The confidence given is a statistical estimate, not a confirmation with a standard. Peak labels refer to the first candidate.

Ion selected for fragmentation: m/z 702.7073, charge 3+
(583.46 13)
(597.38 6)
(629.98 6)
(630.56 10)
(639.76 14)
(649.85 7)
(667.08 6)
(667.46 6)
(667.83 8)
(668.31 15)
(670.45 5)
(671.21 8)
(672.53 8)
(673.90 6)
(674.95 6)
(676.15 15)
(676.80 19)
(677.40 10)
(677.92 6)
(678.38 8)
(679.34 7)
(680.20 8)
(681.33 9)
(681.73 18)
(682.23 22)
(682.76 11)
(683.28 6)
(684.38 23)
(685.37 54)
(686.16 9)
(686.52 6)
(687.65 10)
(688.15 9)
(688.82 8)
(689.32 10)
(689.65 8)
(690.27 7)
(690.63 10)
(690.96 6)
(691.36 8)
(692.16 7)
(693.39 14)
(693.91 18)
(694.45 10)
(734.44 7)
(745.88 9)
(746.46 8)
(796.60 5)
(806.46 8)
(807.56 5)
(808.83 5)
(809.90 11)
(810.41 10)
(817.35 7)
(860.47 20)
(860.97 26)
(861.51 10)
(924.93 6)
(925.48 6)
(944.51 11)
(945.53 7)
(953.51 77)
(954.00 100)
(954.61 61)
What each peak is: [(583.46, "y9++"), (639.76, "y10++"), (689.32, "y11++"), (745.88, "y12++"), (809.90, "y13++"), (860.47, "y14++"), (954.00, "y16++")]
Candidates:
#1 SLGETQLVLYGD[+57.0215]VEELKR	0.30
#2 SLGETQLVLYGDVEELK[+57.0215]R	0.15
#3 SLGETQLVLYGDVE[+57.0215]ELKR	0.15
#4 SLGETQLVLYGDVEE[+57.0215]LKR	0.15
These differ only in where the modification sits.

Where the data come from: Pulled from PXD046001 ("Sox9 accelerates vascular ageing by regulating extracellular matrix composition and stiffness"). This sample is of Homo sapiens origin. Recorded for this sample: strain: primary aortic vascular smooth muscle cells; material: decellularized extracellular matrix; genotype: control; cell state: replicatively senescent (late passage). The peptides result from digestion with trypsin. Note that the instrument was Orbitrap Fusion Lumos. Fragment tolerance: 0.5 m/z.